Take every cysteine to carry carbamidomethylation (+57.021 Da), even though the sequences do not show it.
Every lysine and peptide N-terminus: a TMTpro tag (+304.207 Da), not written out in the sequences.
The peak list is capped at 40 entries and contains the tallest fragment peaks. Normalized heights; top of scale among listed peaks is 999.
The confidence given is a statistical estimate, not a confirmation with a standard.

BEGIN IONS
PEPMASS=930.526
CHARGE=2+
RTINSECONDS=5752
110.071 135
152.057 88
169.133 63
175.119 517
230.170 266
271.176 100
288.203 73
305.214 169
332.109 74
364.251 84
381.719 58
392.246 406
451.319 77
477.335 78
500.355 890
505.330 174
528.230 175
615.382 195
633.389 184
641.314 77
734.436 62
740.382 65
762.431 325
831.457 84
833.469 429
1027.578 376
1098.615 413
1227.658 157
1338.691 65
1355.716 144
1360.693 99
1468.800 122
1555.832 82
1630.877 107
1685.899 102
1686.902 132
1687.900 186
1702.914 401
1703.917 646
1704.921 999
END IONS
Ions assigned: 175.119: y1 +R, 288.203: y2 +I, 500.355: y4 +LV, 615.382: y5 +D, 831.457: y7 +SE, 1027.578: y9 +PV, 1098.615: y10 +A, 1227.658: y11 +E, 1355.716: y12 +Q, 1468.800: y13 +I, 392.246: b1 +S, 505.330: b2 +I, 633.389: b3 +Q, 762.431: b4 +E, 833.469: b5 +A, 1360.693: b10, 271.176: y2-NH3, 1338.691: y12-NH3, 364.251: a1, 477.335: a2, 734.436: a4, 332.109: int(SED), 528.230: int(PVSED), 641.314: int(PVSEDL), 305.214: tag ion
What it could be:
1. SIQEAPVSEDLVIR | confident, 99%
Modified residues: only the fixed ones
Chemical formula: C75[13C]7H139N19[15N]2O27
Theoretical neutral mass: 1859.0325 Da
Matched intensity: 62%
Bond coverage: 10 of 13
From protein: Torsin-1A-interacting protein 1 (TOR1AIP1, Q5JTV8)
Protein's organism: Homo sapiens

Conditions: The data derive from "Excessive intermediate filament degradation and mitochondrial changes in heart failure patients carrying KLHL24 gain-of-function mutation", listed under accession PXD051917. The sample was taken from Homo sapiens. The peptides result from digestion with trypsin. Measured on Orbitrap Exploris 480 (HCD).